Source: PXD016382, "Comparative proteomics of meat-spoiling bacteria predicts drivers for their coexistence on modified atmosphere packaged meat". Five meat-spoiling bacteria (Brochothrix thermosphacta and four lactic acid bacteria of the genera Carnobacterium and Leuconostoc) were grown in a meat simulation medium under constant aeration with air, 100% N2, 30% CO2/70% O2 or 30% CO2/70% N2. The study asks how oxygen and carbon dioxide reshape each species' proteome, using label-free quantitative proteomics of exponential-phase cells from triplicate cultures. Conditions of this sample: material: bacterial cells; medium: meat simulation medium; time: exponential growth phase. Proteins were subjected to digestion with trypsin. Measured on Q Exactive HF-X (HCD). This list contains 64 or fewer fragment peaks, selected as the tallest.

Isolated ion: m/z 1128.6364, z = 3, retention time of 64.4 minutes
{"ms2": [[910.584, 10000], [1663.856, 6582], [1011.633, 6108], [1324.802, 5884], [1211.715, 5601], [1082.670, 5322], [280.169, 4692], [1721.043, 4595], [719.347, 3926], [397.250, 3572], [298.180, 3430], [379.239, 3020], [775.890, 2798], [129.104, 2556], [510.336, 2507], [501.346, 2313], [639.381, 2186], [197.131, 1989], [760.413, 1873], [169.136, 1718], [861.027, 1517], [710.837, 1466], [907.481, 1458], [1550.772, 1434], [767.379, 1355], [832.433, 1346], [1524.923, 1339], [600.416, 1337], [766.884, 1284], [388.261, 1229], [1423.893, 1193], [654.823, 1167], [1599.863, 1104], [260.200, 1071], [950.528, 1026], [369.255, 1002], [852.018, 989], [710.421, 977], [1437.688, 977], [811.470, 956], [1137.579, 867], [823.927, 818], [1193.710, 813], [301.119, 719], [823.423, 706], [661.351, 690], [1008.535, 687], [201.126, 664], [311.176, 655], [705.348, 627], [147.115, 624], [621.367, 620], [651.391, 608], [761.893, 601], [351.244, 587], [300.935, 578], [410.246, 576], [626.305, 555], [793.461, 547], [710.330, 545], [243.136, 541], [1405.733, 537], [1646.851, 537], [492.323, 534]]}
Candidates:
* KVGM(ox)TQVFTENGELIPVTVIEATPNVVLQLK (confident)
Modifications: oxidation on M4
Formula: C152H255N37O47S
Cleavages seen: 19 of 30
Fragment matches: 129.10 [y1-H2O]; 147.12 [y1]; 169.14 [PV-CO internal]; 197.13 [PV internal]; 201.13 [VT internal]; 243.14 [EL internal]; 260.20 [y2]; 280.17 [PVT-H2O internal]; 298.18 [PVT internal]; 301.12 [ENG internal]; 311.18 [PNV internal]; 388.26 [y3]; 397.25 [PVTV internal]; 410.25 [PNVV internal]; 501.35 [y4]; 510.34 [PVTVI internal]; 600.42 [y5]; 639.38 [PVTVIE internal]; 651.39 [PNVVLQ internal]; 654.82 [b12++]; 710.84 [b13-NH3++]; 719.35 [b13++]; 760.41 [b7]; 766.88 [b14-H2O++]; 767.38 [b14-NH3++]; 775.89 [b14++]; 823.42 [b15-H2O++]; 823.93 [b15-NH3++]; 832.43 [b15++]; 852.02 [y16-H2O++]; 861.03 [y16++]; 907.48 [b8]; 910.58 [y8]; 1008.54 [b9]; 1011.63 [y9]; 1082.67 [y10]; 1137.58 [b10]; 1193.71 [y11-H2O]; 1211.72 [y11]; 1324.80 [y12]; 1437.69 [b13]; 1524.92 [y14]; 1550.77 [b14]; 1599.86 [b15-CH4SO]; 1663.86 [b15]; 1721.04 [y16]